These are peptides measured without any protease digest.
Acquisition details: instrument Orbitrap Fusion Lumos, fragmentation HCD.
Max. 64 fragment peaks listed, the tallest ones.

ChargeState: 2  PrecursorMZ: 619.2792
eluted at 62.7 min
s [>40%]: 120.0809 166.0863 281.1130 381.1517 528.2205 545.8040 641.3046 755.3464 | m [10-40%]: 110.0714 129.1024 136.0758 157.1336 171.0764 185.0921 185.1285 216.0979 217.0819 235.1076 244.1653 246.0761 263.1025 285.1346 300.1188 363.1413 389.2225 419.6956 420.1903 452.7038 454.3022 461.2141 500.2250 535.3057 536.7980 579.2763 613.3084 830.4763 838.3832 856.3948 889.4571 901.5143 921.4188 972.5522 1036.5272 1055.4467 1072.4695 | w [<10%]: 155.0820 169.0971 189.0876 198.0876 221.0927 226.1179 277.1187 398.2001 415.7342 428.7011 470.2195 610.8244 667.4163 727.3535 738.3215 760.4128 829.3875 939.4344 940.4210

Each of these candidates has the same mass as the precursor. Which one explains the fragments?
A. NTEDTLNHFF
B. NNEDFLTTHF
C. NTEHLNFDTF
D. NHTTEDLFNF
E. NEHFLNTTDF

E, peptide NEHFLNTTDF. For the b and y ions, the match counts are 3 for A, 2 for B, 5 for C, 2 for D and 9 for E.

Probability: 99%
Ions assigned:
ion	m/z
y1	166.0863
imm(F)	120.0809
y2	281.1130
b4	528.2205
b5	641.3046
b6	755.3464
b3	381.1517
int TD	217.0819
b9	1072.4695
b7-H2O	838.3832
b7	856.3948
y2-H2O	263.1025
b3-H2O	363.1413
a5	613.3084
imm(H)	110.0714
a4	500.2250
b7-H2O++	419.6956
a2	216.0979
b9-NH3	1055.4467
int HF	285.1346
b7-NH3++	420.1903
b8-NH3	940.4210
b7++	428.7011
b6-NH3	738.3215
a6	727.3535
b8-H2O	939.4344
int TD-CO	189.0876
b8-H2O++	470.2195